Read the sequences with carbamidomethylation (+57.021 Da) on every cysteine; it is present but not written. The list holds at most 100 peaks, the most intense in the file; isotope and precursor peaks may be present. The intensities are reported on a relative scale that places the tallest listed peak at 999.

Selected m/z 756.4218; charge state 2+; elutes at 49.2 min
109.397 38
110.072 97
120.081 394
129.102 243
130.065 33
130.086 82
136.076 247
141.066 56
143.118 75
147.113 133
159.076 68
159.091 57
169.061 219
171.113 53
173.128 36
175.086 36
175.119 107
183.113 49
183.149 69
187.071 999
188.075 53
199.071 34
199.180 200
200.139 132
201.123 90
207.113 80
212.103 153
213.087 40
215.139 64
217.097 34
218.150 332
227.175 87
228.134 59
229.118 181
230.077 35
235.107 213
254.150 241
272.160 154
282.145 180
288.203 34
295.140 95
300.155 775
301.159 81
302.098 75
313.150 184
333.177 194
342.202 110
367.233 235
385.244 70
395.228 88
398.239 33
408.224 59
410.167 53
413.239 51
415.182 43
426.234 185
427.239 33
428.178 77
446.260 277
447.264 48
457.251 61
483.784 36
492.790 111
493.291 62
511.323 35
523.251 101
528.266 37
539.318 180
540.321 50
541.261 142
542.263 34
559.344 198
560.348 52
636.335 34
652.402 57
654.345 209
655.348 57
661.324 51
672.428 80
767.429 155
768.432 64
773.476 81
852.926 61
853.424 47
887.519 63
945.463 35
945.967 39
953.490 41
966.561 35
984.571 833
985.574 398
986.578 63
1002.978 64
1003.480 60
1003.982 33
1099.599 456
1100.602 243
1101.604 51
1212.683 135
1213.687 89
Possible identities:
1. EGLIDPNTLIIDAK (very strong)
Modifications: none
Mass error: +3.2 ppm
Matched intensity: 71%
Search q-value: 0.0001
Protein's organism: Roseburia intestinalis
Precursor neutral mass: 1510.829 Da
Stretches of unproven order: E1-G2
Labelled peaks: 129.102 -> y1-H2O+ | 130.086 -> y1-NH3+ | 143.118 -> internal GL-CO | 147.113 -> y1+ | 159.076 -> a2+ | 169.061 -> b2-H2O+ | 171.113 -> internal GL | 187.071 -> b2+ | 188.075 -> b2+ isotope | 199.180 -> internal LI-CO | 200.139 -> y2-H2O+ | 201.123 -> y2-NH3+ | 212.103 -> internal PN | 213.087 -> internal DP | 215.139 -> internal TL | 218.150 -> y2+ | 227.175 -> internal LI | 229.118 -> internal ID | 272.160 -> a3+ | 282.145 -> b3-H2O+ | 295.140 -> internal PNT-H2O | 300.155 -> b3+ | 301.159 -> b3+ isotope | 313.150 -> internal PNT | 333.177 -> y3+ | 342.202 -> internal LID | 385.244 -> a4+ | 395.228 -> b4-H2O+ | 413.239 -> b4+ | 426.234 -> internal PNTL | 427.239 -> internal PNTL isotope | 428.178 -> internal DPNT | 446.260 -> y4+ | 447.264 -> y4+ isotope | 483.784 -> y9-H2O++ | 492.790 -> y9++ | 493.291 -> y9++ isotope | 528.266 -> b5+ | 539.318 -> internal PNTLI | 540.321 -> internal PNTLI isotope | 559.344 -> y5+ | 560.348 -> y5+ isotope | 652.402 -> internal PNTLII | 672.428 -> y6+ | 773.476 -> y7+ | 887.519 -> y8+ | 953.490 -> b9+ | 966.561 -> y9-H2O+ | 984.571 -> y9+ | 985.574 -> y9+ isotope | 986.578 -> y9+ 2nd isotope | 1099.599 -> y10+ | 1100.602 -> y10+ isotope | 1101.604 -> y10+ 2nd isotope | 1212.683 -> y11+ | 1213.687 -> y11+ isotope

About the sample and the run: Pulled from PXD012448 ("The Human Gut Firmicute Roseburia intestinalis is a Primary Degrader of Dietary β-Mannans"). In terms of species, the sample is from Roseburia intestinalis L1-82. Sample details: strain: L1-82; genome: PRJNA30005; medium: YCFA with 0.5% glucose; time: mid-exponential phase. Enzyme: trypsin. Instrument and fragmentation method: Q Exactive, HCD.